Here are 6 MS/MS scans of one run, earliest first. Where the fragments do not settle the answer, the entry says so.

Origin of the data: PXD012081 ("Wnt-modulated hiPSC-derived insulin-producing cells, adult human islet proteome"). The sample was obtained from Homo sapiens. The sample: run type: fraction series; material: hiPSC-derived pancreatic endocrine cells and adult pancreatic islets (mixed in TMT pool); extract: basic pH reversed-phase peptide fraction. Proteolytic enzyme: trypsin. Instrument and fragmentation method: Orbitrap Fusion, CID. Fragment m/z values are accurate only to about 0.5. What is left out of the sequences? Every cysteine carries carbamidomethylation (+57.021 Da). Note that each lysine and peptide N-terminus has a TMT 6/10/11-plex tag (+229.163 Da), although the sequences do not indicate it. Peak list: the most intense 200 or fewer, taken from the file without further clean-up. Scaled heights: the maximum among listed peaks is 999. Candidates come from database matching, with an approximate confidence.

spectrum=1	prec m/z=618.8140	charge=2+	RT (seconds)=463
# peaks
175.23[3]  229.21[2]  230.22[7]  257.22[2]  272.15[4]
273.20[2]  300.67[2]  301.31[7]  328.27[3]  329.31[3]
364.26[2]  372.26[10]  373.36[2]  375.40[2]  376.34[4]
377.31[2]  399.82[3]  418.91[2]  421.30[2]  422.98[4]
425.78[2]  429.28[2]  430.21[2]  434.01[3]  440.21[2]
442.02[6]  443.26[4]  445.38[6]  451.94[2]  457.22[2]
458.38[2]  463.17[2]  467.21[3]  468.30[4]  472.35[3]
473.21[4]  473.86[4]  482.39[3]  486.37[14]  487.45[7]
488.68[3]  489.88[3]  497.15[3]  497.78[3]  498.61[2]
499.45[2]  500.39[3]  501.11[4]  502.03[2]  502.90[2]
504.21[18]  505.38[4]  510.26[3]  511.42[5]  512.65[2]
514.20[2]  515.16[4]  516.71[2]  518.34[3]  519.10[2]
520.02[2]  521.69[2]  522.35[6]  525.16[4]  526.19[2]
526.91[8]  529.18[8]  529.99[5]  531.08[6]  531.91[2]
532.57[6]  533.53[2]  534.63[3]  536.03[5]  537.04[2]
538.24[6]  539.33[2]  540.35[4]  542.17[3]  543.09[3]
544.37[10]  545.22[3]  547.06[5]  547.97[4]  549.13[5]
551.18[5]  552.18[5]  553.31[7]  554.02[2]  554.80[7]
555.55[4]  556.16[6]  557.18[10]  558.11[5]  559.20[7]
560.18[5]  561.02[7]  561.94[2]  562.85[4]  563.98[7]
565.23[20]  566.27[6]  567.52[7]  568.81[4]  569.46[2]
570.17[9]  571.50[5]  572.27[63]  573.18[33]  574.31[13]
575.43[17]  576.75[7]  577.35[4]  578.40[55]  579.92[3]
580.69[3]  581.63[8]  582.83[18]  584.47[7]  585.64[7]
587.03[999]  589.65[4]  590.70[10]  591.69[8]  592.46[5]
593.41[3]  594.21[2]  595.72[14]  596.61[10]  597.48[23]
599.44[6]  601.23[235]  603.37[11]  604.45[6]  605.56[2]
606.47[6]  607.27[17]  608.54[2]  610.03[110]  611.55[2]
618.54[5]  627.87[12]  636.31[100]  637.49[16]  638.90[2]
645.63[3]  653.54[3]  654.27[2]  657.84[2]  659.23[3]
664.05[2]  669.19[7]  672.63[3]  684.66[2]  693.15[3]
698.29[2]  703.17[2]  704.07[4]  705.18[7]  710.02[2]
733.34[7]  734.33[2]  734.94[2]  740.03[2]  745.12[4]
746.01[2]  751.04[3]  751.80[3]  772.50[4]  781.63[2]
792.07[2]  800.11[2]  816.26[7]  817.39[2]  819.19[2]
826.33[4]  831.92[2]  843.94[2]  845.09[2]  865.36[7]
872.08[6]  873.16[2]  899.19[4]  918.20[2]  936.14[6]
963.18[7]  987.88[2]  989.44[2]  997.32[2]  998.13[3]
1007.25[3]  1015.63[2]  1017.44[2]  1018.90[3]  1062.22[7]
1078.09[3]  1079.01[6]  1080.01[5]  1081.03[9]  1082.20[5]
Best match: AANN[Deamidated]GSAM[Oxidation]VR
Conf.: 40%
Assigned peaks: b4 at 601.23, p-18^2 at 610.03, y6 at 636.31, y6 iso1 at 637.49

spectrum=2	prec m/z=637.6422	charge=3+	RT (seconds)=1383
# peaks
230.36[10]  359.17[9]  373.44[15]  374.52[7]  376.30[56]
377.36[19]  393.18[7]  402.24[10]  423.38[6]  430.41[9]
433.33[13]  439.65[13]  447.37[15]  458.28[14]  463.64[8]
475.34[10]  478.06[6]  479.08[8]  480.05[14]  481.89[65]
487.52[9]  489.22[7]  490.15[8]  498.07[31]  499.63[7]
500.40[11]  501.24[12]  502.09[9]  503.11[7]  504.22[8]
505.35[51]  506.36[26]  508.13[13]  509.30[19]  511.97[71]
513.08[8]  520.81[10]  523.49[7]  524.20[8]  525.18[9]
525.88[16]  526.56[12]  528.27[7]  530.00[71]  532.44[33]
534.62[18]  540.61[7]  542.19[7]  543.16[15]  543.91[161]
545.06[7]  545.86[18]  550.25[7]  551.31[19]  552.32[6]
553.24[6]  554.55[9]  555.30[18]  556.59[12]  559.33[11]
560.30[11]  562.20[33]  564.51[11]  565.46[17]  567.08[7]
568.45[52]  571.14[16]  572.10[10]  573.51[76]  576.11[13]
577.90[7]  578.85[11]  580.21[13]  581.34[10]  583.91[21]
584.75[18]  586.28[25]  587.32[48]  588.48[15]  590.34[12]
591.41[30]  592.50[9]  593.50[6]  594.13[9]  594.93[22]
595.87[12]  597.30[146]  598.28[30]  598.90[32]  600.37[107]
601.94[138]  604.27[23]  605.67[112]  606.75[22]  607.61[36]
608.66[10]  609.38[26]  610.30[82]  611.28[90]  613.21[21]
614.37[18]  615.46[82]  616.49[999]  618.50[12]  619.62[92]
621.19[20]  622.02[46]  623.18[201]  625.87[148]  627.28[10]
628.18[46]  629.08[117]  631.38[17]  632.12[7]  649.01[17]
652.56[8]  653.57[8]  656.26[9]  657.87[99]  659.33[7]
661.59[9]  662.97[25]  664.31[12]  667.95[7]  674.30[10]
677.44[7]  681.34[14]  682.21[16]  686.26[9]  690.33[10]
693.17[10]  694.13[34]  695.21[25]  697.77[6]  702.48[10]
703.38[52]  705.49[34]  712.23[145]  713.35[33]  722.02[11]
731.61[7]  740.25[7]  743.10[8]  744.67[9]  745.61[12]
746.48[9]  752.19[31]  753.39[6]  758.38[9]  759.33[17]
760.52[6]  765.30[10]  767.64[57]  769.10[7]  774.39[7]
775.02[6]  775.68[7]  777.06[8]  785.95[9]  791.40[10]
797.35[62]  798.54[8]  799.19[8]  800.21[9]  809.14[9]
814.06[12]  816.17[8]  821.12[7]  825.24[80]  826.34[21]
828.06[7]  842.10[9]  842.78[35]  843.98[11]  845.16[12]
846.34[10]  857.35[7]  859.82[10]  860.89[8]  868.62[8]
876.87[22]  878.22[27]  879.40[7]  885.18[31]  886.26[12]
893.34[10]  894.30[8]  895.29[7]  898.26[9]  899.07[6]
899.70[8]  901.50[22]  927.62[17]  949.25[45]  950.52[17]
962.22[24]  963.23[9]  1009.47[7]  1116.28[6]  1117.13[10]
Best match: EVESM[Oxidation]GAHLN[Deamidated]AYSTR
Conf.: 99%
Assigned peaks: y8^2 at 481.89, b8^2 at 543.91, b3 at 587.32, b3 iso1 at 588.48, y5 at 597.30, y5 iso1 at 598.28, b9^2 at 600.37, y11-18^2 at 610.30, y11^2 at 619.62, b10^2 at 657.87, y12^2 at 662.97, y6 at 712.23, y6 iso1 at 713.35, y7 at 825.24, y7 iso1 at 826.34, b6 at 878.22, b6 iso1 at 879.40, b7 at 949.25

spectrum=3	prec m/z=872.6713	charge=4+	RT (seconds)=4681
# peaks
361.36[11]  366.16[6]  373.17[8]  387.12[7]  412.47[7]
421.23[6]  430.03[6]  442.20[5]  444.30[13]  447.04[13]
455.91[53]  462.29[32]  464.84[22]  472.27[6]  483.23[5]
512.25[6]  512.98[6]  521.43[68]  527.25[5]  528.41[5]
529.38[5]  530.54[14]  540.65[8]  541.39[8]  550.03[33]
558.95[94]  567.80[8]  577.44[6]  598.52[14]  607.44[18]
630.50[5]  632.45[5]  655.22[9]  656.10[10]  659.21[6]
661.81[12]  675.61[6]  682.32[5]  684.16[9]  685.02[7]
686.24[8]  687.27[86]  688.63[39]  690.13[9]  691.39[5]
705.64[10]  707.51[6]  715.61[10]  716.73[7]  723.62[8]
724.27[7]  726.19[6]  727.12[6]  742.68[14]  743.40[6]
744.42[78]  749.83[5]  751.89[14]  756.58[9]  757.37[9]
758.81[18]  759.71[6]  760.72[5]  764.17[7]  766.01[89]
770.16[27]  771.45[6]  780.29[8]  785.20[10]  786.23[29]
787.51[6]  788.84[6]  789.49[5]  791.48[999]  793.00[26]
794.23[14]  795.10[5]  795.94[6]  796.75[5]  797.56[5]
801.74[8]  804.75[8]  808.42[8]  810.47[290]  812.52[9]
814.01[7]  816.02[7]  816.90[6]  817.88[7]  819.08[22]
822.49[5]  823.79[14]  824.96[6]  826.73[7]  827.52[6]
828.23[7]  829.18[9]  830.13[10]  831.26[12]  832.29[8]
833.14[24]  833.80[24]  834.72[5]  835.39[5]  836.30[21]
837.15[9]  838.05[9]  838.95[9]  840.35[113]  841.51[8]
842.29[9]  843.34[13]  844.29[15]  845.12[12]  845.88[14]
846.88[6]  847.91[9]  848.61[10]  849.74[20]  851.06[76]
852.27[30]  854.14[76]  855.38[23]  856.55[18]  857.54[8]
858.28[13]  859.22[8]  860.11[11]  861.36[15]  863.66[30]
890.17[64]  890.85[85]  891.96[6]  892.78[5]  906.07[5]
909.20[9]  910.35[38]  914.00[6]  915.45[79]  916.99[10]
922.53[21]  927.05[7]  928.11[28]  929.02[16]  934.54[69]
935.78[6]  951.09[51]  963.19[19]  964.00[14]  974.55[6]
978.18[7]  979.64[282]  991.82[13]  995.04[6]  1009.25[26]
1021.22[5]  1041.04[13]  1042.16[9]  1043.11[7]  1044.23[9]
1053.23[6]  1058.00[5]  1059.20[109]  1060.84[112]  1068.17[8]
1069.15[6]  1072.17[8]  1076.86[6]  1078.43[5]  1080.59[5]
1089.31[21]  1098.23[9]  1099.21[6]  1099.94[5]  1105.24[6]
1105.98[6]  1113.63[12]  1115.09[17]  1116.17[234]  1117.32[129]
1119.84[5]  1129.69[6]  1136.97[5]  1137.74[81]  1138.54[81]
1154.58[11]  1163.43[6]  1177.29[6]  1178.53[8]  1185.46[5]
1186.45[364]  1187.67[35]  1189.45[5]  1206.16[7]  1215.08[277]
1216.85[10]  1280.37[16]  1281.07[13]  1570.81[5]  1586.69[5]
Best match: MTPQGPSMGPPGYGGNPSVR[Dimethyl]P[Oxidation]GLAQSGMDQSR
Conf.: 25%
Not ruled out: MTPQGPSMGPPGYGGNPSVR[Dimethyl]PGLAQSGM[Oxidation]DQSR, 10%
Localization is not certain.
Assigned peaks for the first candidate: b2 at 462.29, b3 at 558.95, b4 at 687.27, b5 at 744.42, b13^2 at 766.01, y23^3 at 791.48, y24^3 at 810.47, y25^3 at 854.14, y8-18 at 890.17, b7-18 at 910.35, y27^3 at 915.45, y17^2 at 922.53, y28^3 at 934.54, y18^2 at 951.09, y19^2 at 979.64, b8 at 1059.20, y20^2 at 1060.84, y21^2 at 1089.31, b9 at 1116.17, b9 iso1 at 1117.32, y22^2 at 1138.54, y23^2 at 1186.45, y24^2 at 1215.08

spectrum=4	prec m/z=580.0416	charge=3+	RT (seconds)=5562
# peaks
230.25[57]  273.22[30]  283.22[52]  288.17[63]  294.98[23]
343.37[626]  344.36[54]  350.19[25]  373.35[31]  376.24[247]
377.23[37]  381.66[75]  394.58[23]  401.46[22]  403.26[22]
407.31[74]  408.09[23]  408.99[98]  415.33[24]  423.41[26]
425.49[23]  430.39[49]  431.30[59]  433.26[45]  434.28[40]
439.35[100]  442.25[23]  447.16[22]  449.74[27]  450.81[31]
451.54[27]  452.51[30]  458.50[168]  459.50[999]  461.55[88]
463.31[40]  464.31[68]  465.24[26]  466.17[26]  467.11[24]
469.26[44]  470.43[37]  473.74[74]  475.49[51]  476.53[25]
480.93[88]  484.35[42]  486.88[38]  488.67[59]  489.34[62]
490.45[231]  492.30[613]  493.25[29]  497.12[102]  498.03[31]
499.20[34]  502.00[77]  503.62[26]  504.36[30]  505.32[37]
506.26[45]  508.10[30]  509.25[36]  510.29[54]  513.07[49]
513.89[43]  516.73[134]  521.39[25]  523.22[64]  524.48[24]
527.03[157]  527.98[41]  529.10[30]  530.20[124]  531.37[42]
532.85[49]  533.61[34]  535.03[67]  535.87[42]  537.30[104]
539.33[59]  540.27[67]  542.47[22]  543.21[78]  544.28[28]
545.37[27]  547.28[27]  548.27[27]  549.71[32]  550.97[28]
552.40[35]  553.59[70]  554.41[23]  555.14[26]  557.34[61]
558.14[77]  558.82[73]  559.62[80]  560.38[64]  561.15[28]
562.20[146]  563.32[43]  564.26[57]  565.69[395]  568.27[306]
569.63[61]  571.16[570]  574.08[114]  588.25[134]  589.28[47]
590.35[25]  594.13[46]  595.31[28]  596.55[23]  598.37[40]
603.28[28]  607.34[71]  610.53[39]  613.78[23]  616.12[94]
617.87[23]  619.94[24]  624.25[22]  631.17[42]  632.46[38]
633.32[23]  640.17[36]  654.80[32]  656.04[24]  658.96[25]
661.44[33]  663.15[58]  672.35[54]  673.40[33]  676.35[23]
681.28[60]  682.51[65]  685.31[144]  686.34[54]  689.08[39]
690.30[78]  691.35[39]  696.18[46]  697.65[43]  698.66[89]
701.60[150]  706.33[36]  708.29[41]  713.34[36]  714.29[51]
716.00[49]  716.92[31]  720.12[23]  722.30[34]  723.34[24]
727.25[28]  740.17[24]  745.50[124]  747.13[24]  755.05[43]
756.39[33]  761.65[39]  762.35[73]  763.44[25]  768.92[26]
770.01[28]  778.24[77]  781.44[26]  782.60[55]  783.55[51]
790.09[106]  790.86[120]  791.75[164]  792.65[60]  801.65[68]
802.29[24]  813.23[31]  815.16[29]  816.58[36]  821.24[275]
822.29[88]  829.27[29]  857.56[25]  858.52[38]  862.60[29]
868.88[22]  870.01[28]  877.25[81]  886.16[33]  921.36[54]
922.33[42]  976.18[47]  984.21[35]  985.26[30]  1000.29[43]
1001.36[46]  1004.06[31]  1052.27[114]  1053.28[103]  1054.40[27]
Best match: unassigned

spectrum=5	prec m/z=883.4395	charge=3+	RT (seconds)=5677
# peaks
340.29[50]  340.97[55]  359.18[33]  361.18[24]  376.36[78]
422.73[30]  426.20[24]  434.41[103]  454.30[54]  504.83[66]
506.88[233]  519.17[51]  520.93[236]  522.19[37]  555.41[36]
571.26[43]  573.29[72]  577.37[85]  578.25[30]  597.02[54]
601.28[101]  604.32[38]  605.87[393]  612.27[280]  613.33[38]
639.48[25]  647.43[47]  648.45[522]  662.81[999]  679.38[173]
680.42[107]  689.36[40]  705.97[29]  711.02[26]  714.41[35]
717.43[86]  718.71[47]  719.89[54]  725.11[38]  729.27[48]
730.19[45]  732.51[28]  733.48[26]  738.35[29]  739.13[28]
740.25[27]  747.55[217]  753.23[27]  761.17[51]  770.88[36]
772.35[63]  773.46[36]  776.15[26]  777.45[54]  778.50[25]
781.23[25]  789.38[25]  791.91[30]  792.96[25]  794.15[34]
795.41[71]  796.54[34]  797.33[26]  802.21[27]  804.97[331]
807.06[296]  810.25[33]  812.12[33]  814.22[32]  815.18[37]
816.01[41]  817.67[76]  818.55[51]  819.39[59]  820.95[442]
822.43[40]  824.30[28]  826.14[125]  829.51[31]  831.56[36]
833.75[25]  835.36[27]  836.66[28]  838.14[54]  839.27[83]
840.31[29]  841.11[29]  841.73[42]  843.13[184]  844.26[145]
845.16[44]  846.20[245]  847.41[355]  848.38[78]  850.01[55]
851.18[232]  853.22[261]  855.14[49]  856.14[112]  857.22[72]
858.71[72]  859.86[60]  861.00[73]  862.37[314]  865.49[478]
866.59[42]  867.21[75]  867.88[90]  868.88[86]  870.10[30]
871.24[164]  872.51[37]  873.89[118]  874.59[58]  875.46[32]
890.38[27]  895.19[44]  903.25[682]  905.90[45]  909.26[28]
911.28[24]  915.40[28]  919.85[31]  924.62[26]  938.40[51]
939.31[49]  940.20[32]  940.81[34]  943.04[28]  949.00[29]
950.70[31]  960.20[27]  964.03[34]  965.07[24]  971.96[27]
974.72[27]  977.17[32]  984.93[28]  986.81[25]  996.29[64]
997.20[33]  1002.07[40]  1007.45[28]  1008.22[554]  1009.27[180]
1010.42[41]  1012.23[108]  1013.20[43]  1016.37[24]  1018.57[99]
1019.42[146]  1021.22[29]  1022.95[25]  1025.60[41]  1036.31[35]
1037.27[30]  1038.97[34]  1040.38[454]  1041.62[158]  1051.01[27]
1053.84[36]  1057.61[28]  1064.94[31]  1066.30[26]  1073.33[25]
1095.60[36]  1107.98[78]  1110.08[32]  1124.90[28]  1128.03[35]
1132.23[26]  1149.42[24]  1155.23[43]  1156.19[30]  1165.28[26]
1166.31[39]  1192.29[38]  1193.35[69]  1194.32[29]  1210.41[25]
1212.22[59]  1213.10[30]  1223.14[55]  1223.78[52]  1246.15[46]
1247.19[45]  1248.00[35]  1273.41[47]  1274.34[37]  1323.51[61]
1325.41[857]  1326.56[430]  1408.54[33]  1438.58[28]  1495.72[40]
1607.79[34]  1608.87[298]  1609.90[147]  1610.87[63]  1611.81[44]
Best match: GFP[Oxidation]GLEGHP[Oxidation]GLP[Oxidation]GFP[Oxidation]GPEGP[Oxidation]P[Oxidation]GPR
Conf.: 35%
Not ruled out: GFP[Oxidation]GLEGHP[Oxidation]GLP[Oxidation]GFP[Oxidation]GPEGPP[Oxidation]GP[Oxidation]R, 35%
Localization is not certain.
Assigned peaks for the first candidate: b8^2 at 520.93, b9^2 at 577.37, b10^2 at 605.87, y6 at 612.27, y6 iso1 at 613.33, b5 at 717.43, b13^2 at 747.55, y16^2 at 804.97, b14^2 at 820.95, y8 at 838.14, b6 at 846.20, y17^2 at 873.89, y9 at 895.19, b7 at 903.25, y10 at 1008.22, y10 iso1 at 1009.27, b18^2 at 1019.42, b8 at 1040.38, b10 at 1210.41, b11 at 1323.51, y13 at 1325.41, y13 iso1 at 1326.56, y14 at 1438.58

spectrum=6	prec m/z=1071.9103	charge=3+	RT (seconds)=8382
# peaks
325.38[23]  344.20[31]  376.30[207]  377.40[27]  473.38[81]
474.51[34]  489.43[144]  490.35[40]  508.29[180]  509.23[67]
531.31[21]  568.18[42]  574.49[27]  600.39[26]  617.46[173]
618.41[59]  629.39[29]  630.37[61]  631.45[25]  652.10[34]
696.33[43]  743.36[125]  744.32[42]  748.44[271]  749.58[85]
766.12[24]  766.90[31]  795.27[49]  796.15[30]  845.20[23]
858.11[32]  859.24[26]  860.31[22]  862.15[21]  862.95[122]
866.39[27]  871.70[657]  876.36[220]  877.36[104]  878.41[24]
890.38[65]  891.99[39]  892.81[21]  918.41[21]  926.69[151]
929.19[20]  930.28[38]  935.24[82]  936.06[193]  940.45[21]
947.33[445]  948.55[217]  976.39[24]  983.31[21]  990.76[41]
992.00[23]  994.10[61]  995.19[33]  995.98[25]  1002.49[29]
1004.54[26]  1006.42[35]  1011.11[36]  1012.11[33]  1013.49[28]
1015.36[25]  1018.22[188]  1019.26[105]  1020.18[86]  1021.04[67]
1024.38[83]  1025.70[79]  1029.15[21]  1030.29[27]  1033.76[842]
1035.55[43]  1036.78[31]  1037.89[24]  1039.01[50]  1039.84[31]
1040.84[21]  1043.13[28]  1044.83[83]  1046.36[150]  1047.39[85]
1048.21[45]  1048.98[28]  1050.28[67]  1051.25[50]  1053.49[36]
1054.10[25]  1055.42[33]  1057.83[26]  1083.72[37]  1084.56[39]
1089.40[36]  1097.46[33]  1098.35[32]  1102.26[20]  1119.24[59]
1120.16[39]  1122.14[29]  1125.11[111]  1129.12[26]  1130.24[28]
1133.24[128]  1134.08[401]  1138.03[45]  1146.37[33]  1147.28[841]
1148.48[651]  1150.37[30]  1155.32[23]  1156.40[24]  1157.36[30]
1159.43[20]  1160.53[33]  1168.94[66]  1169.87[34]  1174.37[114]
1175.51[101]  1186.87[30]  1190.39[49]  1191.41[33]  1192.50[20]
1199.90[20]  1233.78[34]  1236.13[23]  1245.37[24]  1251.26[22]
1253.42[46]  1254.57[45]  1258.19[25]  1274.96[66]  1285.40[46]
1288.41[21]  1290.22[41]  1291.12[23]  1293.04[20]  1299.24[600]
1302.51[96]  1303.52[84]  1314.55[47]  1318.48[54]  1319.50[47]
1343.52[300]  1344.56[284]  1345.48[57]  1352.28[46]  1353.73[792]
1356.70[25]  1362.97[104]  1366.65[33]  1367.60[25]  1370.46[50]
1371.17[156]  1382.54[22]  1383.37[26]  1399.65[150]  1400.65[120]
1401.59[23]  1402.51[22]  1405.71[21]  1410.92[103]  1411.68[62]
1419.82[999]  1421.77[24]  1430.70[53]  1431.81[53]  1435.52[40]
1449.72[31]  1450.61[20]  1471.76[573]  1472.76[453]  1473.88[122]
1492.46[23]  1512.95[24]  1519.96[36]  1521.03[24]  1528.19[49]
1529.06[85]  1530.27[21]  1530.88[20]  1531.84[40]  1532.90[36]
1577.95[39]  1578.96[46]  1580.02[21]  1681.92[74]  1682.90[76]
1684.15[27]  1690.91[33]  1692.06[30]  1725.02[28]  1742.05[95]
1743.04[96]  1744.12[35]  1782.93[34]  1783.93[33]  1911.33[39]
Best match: NPSTNFQEPVQPLTQQQ[Deamidated]VAQMQLK
Conf.: 20%
Not ruled out: NPSTNFQEPVQ[Deamidated]PLTQQQVAQMQLK, 15%; NPSTNFQ[Deamidated]EPVQPLTQQQVAQMQLK, 15%; N[Deamidated]PSTNFQEPVQPLTQQQVAQMQLK, 10%
Localization is not certain.
Assigned peaks for the first candidate: b1 at 344.20, y1 at 376.30, y1 iso1 at 377.40, y2 at 489.43, y2 iso1 at 490.35, y3 at 617.46, y3 iso1 at 618.41, b5 at 743.36, b5 iso1 at 744.32, y4 at 748.44, y4 iso1 at 749.58, y13-18^2 at 862.95, y13^2 at 871.70, y5 at 876.36, y5 iso1 at 877.36, b6 at 890.38, y14^2 at 936.06, y6 at 947.33, b7 at 1018.22, b7 iso1 at 1019.26, y16^2 at 1033.76, y7 at 1046.36, y7 iso1 at 1047.39, b18-18^2 at 1125.11, b18^2 at 1134.08, b8 at 1147.28, b8 iso1 at 1148.48, b21^2 at 1299.24, b10 or y21^2 at 1343.52, b22^2 at 1362.97, b23^2 at 1419.82, b11 at 1471.76, b11 iso1 at 1472.76, b14 at 1782.93, b14 iso1 at 1783.93